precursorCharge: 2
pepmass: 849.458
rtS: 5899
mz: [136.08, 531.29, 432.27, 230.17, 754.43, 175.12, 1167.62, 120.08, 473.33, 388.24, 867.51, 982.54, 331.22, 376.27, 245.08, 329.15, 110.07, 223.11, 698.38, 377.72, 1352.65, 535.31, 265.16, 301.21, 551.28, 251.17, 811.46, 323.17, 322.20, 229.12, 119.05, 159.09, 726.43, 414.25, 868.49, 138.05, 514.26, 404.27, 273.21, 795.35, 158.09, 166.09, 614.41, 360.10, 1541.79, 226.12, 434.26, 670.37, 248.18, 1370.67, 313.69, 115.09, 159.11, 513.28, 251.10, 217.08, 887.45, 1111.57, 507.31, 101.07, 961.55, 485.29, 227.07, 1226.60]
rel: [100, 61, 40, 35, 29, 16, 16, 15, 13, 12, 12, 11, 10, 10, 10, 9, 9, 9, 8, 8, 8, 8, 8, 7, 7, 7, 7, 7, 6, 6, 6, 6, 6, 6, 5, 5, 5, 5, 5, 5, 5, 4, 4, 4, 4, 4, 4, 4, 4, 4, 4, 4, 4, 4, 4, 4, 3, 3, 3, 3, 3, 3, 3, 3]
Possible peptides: {"[+229.1629]-ASFYLGALDPTASR": "almost certain"}
Modifications: a TMT 6/10/11-plex tag on the N-terminus
Formula: C74[13C]4H121N18[15N]O23
Theoretical neutral mass: 1696.8987 Da
Share of listed intensity explained: 52%
Bonds covered: 8 of 13
Peptide ends: one end was not made by the enzyme
Stretches of unproven order: A7-D9, P10-S13
Peaks accounted for: {"120.08": "imm. F", "136.08": "imm. Y", "158.09": "y1-NH3", "175.12": "y1", "229.12": "int LD", "230.17": "cleaved tag", "273.21": "a1", "301.21": "b1", "388.24": "b2", "507.31": "a3", "513.28": "y5-H2O", "514.26": "y5-NH3", "531.29": "y5", "535.31": "b3", "670.37": "a4", "698.38": "b4", "811.46": "b5", "868.49": "b6", "887.45": "y9", "982.54": "y10-H2O", "1167.62": "b9"}

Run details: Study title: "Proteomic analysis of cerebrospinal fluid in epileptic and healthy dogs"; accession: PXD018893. The sample was obtained from Canis lupus familiaris. Experimental condition: material: cerebrospinal fluid. Digestion was done with trypsin. Acquired on Q Exactive Plus.